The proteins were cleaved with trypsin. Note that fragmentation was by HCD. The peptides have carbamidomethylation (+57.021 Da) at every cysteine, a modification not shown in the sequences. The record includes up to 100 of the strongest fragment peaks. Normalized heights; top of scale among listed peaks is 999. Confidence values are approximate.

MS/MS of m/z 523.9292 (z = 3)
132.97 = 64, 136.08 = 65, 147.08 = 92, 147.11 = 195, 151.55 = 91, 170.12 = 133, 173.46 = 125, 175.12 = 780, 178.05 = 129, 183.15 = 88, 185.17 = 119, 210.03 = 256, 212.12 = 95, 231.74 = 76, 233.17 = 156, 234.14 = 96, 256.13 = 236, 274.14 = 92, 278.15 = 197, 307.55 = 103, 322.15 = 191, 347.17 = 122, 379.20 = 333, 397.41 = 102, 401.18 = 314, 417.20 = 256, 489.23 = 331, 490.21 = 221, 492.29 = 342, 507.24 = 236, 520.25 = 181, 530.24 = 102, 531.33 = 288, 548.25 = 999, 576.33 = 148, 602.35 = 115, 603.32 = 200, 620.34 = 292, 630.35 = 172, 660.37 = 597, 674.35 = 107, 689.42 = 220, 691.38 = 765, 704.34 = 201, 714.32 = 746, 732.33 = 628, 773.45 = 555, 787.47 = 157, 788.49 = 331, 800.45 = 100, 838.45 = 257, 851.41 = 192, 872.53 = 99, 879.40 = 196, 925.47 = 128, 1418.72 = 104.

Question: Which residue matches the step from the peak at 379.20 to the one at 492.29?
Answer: That is a gap of 113.09, so it matches leucine or isoleucine (L/I) (residue mass 113.08).

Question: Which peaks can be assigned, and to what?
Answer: 147.11: y1, 278.15: y2, 379.20: y3, 492.29: y4, 620.34: y5, 691.38: y6, 838.45: y7, 925.47: y8, 401.18: b3, 548.25: b4, 732.33: b6, 879.40: b7, 603.32: y5-NH3, 674.35: y6-NH3, 530.24: b4-H2O, 714.32: b6-H2O, 520.25: a4, 704.34: a6, 851.41: a7, 347.17: int FAQ

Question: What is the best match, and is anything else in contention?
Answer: ERDFPSFAQLTMK, 99%

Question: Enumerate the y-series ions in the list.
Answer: y1, y2, y3, y4, y5, y6, y7 and y8.

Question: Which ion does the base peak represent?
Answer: For m/z 548.25, the assignment is b4: the first 4 residues (ERDF), charge 1+.

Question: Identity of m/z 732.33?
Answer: That's b6 at m/z 732.33, in other words the first 6 residues (ERDFPS), charge 1+.

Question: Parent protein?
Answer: Diphosphomevalonate decarboxylase (MVD, P53602), residues 246 to 258.